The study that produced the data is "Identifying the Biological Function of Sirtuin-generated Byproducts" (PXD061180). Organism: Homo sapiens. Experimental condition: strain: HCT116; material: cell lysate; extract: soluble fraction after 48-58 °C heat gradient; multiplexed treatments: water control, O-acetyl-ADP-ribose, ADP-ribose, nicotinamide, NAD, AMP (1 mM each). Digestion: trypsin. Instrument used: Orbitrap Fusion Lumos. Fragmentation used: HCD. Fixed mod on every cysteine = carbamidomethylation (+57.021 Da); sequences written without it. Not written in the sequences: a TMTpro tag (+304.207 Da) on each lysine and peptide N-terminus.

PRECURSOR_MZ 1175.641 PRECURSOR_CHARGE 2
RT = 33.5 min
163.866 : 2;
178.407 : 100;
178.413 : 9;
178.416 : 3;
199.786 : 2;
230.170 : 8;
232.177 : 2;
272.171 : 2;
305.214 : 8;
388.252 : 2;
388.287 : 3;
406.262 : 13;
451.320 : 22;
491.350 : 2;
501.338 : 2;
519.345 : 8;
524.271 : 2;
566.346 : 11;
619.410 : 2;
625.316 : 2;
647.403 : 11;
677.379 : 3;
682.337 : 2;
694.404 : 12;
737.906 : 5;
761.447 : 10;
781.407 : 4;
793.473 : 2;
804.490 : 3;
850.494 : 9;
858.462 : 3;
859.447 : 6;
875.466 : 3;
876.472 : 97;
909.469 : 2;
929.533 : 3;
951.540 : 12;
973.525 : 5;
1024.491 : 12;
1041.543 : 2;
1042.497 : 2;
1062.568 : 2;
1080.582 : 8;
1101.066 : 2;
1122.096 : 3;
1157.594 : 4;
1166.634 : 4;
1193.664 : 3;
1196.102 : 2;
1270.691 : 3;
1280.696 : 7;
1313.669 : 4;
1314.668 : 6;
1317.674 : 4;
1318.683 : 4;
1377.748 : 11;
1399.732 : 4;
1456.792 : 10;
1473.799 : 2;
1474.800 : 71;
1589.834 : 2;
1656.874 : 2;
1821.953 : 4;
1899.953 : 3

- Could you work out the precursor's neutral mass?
  Neutral mass = 2 × (m/z − 1.00728) = 2349.267 Da.

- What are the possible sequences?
  TLQNDPPSLETGVQDK
Conf.: almost certain, 99%

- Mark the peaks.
  305.21 -> tag ion | 406.26 -> b1 | 451.32 -> y1 | 491.35 -> a2 | 501.34 -> b2-H2O | 519.35 -> b2 | 524.27 -> int. PPSLE | 566.35 -> y2 | 619.41 -> a3 | 625.32 -> int. PPSLET | 647.40 -> b3 | 677.38 -> y3-NH3 | 694.40 -> y3 | 737.91 -> y11²⁺ | 761.45 -> b4 | 793.47 -> y4 | 850.49 -> y5 | 858.46 -> b5-H2O | 859.45 -> b5-NH3 | 876.47 -> b5 | 951.54 -> y6 | 973.53 -> b6 | 1062.57 -> y7-H2O | 1080.58 -> y7 | 1166.63 -> parent-H2O²⁺ | 1193.66 -> y8 | 1270.69 -> b9 | 1280.70 -> y9 | 1377.75 -> y10 | 1399.73 -> b10 | 1456.79 -> y11-H2O | 1474.80 -> y11 | 1589.83 -> y12 | 1656.87 -> b13 | 1899.95 -> b15

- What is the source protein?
  Serine/threonine-protein kinase OSR1 (OXSR1, O95747), residues 239 to 254.

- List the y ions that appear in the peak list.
  y1, y2, y3, y4, y5, y6, y7, y8, y9, y10, y11 and y12.

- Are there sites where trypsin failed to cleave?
  Zero missed sites.

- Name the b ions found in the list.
  b1, b2, b3, b4, b5, b6, b9, b10, b13 and b15.